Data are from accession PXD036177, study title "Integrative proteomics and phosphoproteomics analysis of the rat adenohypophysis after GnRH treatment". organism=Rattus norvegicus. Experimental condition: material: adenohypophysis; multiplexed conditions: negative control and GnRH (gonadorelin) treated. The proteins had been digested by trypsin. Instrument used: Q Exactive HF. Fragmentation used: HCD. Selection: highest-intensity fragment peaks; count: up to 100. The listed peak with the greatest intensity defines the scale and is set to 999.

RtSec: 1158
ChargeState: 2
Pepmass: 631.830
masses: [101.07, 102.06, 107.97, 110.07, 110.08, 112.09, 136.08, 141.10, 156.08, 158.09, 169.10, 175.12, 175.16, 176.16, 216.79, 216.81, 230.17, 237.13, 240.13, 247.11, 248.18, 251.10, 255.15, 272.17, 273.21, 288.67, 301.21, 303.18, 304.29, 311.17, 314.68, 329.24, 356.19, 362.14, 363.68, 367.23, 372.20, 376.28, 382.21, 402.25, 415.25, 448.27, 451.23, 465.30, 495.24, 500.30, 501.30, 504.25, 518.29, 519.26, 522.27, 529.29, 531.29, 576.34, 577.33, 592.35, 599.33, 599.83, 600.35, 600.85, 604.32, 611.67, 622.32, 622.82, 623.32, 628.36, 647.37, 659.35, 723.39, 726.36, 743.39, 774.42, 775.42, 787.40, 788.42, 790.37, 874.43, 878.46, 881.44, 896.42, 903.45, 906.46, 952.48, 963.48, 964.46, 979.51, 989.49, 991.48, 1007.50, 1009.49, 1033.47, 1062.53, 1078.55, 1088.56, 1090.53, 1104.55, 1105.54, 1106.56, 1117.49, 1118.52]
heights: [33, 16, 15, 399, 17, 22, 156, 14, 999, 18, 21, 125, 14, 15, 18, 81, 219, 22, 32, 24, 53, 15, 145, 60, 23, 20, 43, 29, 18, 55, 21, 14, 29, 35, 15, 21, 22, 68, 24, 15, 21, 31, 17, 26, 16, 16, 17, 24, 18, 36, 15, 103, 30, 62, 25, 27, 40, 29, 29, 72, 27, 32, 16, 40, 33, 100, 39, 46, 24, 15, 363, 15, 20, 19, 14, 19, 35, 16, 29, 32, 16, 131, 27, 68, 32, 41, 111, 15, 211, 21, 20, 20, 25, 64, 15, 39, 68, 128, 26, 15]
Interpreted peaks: 102.06 is immonium E | 110.07 is immonium H | 112.09 is immonium R-NH3 | 136.08 is immonium Y | 158.09 is y(1)-NH3 | 175.12 is y(1) | 230.17 is intact tag | 367.23 is b(1) | 604.32 is y(5) | 622.82 is precursor-H2O²⁺ | 623.32 is precursor-NH3²⁺ | 659.35 is b(3) | 790.37 is b(4) | 896.42 is y(7) | 903.45 is b(5) | 1088.56 is b(7)
Candidates:
#1 (tmt)-HYEMLANR [0.90]
Modifications: a TMT 6/10/11-plex tag on the N-terminus | Elemental formula: C52[13C]4H88N15[15N]O15S | Theoretical neutral mass: 1261.6440 Da | Matched intensity: 22% | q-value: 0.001 | Measured neutral mass: 1261.645 Da